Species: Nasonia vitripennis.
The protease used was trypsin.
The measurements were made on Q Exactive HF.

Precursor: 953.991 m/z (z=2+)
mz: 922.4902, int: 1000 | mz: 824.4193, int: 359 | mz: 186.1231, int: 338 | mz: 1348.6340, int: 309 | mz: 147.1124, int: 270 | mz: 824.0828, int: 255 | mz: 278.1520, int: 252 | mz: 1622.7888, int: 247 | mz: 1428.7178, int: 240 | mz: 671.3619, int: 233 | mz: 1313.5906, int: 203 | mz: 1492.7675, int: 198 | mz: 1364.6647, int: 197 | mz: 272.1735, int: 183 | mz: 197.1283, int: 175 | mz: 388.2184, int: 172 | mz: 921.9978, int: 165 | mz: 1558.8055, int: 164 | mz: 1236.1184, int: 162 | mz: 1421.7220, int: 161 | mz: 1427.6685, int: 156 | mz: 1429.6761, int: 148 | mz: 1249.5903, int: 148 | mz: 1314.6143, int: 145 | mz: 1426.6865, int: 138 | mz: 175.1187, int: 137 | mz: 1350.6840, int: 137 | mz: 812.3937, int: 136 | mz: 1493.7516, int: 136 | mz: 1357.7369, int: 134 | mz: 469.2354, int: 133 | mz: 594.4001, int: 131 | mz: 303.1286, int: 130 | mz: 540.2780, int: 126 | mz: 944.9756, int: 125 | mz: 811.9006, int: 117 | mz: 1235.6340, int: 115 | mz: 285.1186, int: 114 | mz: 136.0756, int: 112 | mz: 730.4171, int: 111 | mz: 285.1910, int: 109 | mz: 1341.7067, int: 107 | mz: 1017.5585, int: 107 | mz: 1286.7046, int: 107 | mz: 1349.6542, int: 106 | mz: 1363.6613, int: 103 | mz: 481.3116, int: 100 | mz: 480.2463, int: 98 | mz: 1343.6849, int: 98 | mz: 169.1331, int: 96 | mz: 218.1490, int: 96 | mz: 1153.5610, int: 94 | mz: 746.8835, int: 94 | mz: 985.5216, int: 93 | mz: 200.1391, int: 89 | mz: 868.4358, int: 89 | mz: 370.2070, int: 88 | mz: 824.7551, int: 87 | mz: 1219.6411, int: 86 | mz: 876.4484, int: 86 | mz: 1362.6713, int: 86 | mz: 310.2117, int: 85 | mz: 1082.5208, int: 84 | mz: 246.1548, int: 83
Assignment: VGKPVIC[Carbamidomethyl]ATQMLESM[Oxidation]VK
Confidence in the match: 0.85
Not ruled out: anything else 0.15
Modifications: carbamidomethylation on C7 and oxidation on M15
Elemental formula: C81H143N21O25S3
Calculated monoisotopic mass: 1905.9726 Da
Share of listed intensity explained: 21%
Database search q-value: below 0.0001
Order not fixed by the main ion series: V1-K3, P4-V5, T9-E13, S14-V16
Peaks accounted for:
147.1124 y1 +K
480.2463 y4 +SM[Oxidation]V
1082.5208 y9
1153.5610 y10 +A
1313.5906 y11 +C[Carbamidomethyl]
1426.6865 y12 +I
1622.7888 y14 +PV
811.9006 y14^2
285.1910 b3 +VGK
481.3116 b5 +PV
594.4001 b6 +I
1249.5903 y11-CH4SO
1362.6713 y12-CH4SO
921.9978 parent-CH4SO^2
944.9756 parent-H2O^2